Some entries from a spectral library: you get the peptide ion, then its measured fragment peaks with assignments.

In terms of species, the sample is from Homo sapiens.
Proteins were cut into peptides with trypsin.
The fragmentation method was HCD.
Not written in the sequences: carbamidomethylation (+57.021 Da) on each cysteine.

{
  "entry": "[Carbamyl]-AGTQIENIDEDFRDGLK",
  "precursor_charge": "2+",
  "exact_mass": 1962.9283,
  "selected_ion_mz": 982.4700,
  "mz": [735.416, 255.109, 1450.685, 1094.508, 383.168, 1321.650, 273.119, 979.484, 212.103, 1563.770, 230.114, 317.219, 1433.663, 287.135, 961.477, 401.179, 340.161, 1432.672, 913.461, 1207.594, 269.124, 172.071, 366.141, 607.323, 1304.609, 838.404, 147.112, 358.172, 227.114, 272.135, 850.438, 966.413, 514.260, 1546.718, 290.146, 229.129, 837.903, 851.412, 1077.494, 245.124, 197.128, 214.154, 625.313, 782.889, 1076.503, 432.243, 782.378, 718.398, 965.441, 141.066, 496.269, 201.123, 384.152, 272.161, 815.409, 225.123, 316.158, 468.218, 184.108, 159.761, 200.139],
  "I": [100, 77, 68, 63, 46, 42, 40, 34, 34, 33, 32, 29, 29, 29, 28, 25, 23, 22, 22, 21, 20, 20, 20, 18, 18, 16, 11, 11, 10, 9, 8, 8, 8, 8, 7, 7, 7, 7, 7, 7, 7, 7, 6, 6, 6, 6, 6, 6, 6, 6, 6, 6, 5, 5, 5, 5, 5, 5, 5, 4, 4],
  "ion": ["y6", "b3-H2O", "y12", "y9", "b4-H2O", "y11", "b3", "y8", "TQ-H2O internal", "y13", "TQ internal", "y3", "y12-NH3", "GTQ internal", "y8-H2O", "b4", "", "y12-H2O", "", "y10", "GTQ-H2O internal", "b2", "", "", "y11-NH3", "", "y1", "", "", "RD internal", "y7", "", "b5", "y13-NH3", "", "", "y14-NH3++", "", "y9-NH3", "a3", "", "", "", "", "y9-H2O", "y4", "y13++", "y6-NH3", "", "", "", "", "b4-NH3", "", "", "", "", "", "", "", ""]
}
Confidence: 0.99

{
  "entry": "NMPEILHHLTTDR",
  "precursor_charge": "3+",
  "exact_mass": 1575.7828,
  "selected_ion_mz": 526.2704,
  "mz": [666.359, 170.093, 444.574, 218.096, 110.072, 742.385, 879.446, 227.103, 610.840, 553.308, 511.962, 701.381, 340.186, 605.325, 617.830, 175.119, 246.090, 153.066, 667.882, 992.527, 492.242, 590.330, 440.224, 454.204, 136.076, 520.627, 129.102, 104.053, 371.696, 585.831, 147.113, 251.150, 120.081, 129.066, 766.470, 130.087, 102.055, 134.993, 226.118, 173.129, 326.183, 897.481, 716.429, 231.098, 766.544, 597.861, 500.782, 700.875, 240.098, 239.114, 103.022, 281.814, 175.073, 165.738, 155.530, 562.331, 199.108, 494.273, 100.820, 853.492, 178.053, 594.830, 855.985, 166.902],
  "I": [100, 55, 41, 39, 38, 28, 26, 22, 21, 21, 20, 17, 16, 16, 16, 15, 15, 8, 8, 8, 7, 7, 7, 7, 7, 7, 7, 6, 6, 6, 6, 6, 5, 5, 5, 5, 5, 5, 5, 5, 5, 5, 5, 4, 4, 4, 4, 4, 4, 4, 4, 4, 4, 4, 4, 4, 4, 4, 4, 4, 4, 4, 4, 4],
  "ion": ["y11++", "", "y11+++", "a2", "imm(H)", "y6", "y7", "PE internal", "", "y9++", "", "", "PEI internal", "y5", "y10++", "y1", "b2", "", "", "y8", "y4", "PEILH internal", "y7++", "", "", "", "", "imm(M)", "y6++", "", "", "LH internal", "", "", "", "", "imm(E)", "", "", "", "", "", "", "", "", "", "", "", "", "", "", "", "", "", "", "", "PE-CO internal", "", "", "", "", "", "", ""]
}
Confidence: 0.99

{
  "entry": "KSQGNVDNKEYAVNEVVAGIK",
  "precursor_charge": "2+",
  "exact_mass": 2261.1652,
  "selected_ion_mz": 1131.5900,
  "mz": [1123.575, 1123.087, 388.254, 729.352, 1058.539, 1068.045, 1533.825, 1122.587, 487.324, 1002.006, 1162.650, 829.476, 1419.729, 317.218, 1875.969, 1067.550, 843.401, 498.226, 1123.320, 1291.708, 1433.694, 917.986, 887.953, 888.428, 1113.578, 987.782, 459.246, 436.026, 377.518, 354.758, 168.442, 140.405, 169.004, 147.113, 161.371, 155.301, 137.937, 114.493],
  "I": [100, 99, 53, 53, 50, 44, 40, 39, 18, 17, 16, 15, 14, 13, 13, 13, 12, 12, 12, 12, 11, 11, 10, 10, 10, 10, 9, 9, 7, 7, 6, 6, 6, 5, 5, 5, 5, 5],
  "ion": ["", "precursor-NH3++", "y4", "b7", "b20++", "", "y14", "precursor-H2O++", "y5", "b19++", "y11", "y8", "", "y3", "", "y20++", "b8", "b5-NH3", "", "y12", "b13", "", "", "b16++", "", "", "", "", "", "", "", "", "", "y1", "", "", "", ""]
}
Confidence: 0.99

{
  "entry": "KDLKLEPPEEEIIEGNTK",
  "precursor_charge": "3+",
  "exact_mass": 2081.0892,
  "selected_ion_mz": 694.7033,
  "mz": [453.198, 661.351, 678.337, 548.268, 582.240, 667.329, 419.225, 727.434, 774.435, 654.838, 129.102, 1032.520, 903.477, 356.145, 227.102, 324.155, 195.113, 711.381, 709.425, 525.795, 590.316, 1308.672, 1258.615, 580.382, 412.747, 425.203, 629.811, 248.160, 1355.661, 1161.563, 669.331, 243.134, 357.214, 554.246, 646.328, 259.093, 566.285, 485.190, 599.339, 215.139, 530.258, 485.310, 598.274, 824.493, 710.415, 199.108, 1014.506, 244.129, 461.272, 640.843, 645.836, 1050.588, 241.081, 697.385, 362.202, 209.092, 1143.555, 468.238, 937.452, 1179.623, 808.411, 581.803, 885.467, 1051.566],
  "I": [100, 98, 82, 71, 68, 53, 48, 48, 46, 36, 34, 29, 29, 27, 27, 24, 21, 18, 17, 16, 16, 16, 15, 14, 14, 14, 14, 13, 13, 13, 12, 12, 12, 12, 12, 11, 11, 11, 11, 10, 10, 10, 10, 10, 10, 9, 9, 8, 8, 8, 7, 7, 7, 7, 7, 7, 7, 7, 6, 6, 6, 6, 6, 6],
  "ion": ["EPPE internal", "y6", "y12++", "y5", "PPEEE internal", "", "y4", "b6", "y7", "b11++", "y1-H2O", "y9", "y8", "PEE internal", "b2-NH3", "EPP internal", "PP internal", "b12++", "b6-H2O", "b9++", "b10++", "b11", "y11", "b5-H2O", "b7++", "", "y11++", "y2", "y12", "y10", "y12-H2O++", "LE internal", "b3", "", "b11-NH3++", "EE internal", "", "PEEE internal", "", "LE-CO internal", "y5-H2O", "b4", "PEEEI internal", "b7", "", "", "y9-H2O", "b2", "b8++", "", "b11-H2O++", "b9", "EE-H2O internal", "", "y3", "", "y10-H2O", "", "", "b10", "", "b10-NH3++", "y8-H2O", ""]
}
Confidence: 0.99